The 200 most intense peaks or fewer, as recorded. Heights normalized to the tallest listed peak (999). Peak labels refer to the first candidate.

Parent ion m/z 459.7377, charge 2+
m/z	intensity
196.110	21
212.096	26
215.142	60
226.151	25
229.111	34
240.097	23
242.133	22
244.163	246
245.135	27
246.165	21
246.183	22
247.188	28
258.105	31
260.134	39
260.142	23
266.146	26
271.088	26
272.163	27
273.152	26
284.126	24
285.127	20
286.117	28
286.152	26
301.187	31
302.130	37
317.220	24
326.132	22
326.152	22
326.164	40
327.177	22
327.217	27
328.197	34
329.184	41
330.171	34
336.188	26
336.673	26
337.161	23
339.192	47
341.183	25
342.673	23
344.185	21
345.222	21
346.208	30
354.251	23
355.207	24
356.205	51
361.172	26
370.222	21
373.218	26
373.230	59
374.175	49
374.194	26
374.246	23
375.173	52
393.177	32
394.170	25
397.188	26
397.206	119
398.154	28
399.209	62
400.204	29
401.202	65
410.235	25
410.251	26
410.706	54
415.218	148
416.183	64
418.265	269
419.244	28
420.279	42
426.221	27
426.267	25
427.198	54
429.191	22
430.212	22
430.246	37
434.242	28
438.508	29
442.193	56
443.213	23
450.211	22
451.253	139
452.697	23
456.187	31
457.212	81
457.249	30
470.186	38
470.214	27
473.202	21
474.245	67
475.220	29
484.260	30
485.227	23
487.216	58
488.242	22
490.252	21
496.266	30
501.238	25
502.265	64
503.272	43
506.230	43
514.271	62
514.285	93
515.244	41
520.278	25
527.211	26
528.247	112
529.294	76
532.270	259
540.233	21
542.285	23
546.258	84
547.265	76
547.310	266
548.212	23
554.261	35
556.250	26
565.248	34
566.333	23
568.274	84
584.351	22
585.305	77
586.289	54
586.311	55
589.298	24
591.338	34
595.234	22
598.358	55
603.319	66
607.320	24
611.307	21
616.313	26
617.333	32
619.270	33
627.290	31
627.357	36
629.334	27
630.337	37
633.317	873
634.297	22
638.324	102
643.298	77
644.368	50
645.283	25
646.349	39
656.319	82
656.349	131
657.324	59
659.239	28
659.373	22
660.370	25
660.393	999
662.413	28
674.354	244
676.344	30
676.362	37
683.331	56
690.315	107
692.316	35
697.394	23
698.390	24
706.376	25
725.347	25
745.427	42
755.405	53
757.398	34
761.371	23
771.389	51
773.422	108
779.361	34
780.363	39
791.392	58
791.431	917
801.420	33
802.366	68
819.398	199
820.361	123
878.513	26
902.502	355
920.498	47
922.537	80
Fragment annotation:
286.152 b2
328.197 y3-H2O
329.184 y3-NH3
346.208 y3
401.202 y7-H2O++
426.221 b4-H2O
457.249 y4-H2O
514.271 y5-H2O
515.244 y5-NH3
532.270 y5
633.317 y6
802.366 y7-NH3
819.398 y7
Sequences that fit:
1. VWTGEQAK, 0.95
Modifications: none
Formula: C41H63N11O13
Monoisotopic mass: 917.4607 Da
Error: +0.2 ppm
Matched intensity: 15%
Backbone bonds with an ion: 4 of 7
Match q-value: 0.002
Protein's organism: Caulobacter vibrioides
Order not fixed by the main ion series: G4-E5, Q6-K8
Probable co-eluting peptide: KMIETAVK (2+), giving y2 246.183, b2 260.142, y3 317.220, y4 418.265, y5 547.310, b5 603.319, y6 660.393, b6 674.354, b7 773.422, y7 791.431

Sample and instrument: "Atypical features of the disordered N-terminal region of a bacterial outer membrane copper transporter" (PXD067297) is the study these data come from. The analysed material came from Caulobacter vibrioides NA1000. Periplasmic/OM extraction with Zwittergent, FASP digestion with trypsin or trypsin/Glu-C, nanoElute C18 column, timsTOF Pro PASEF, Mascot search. Protease for the digest: trypsin. Acquired on timsTOF Pro.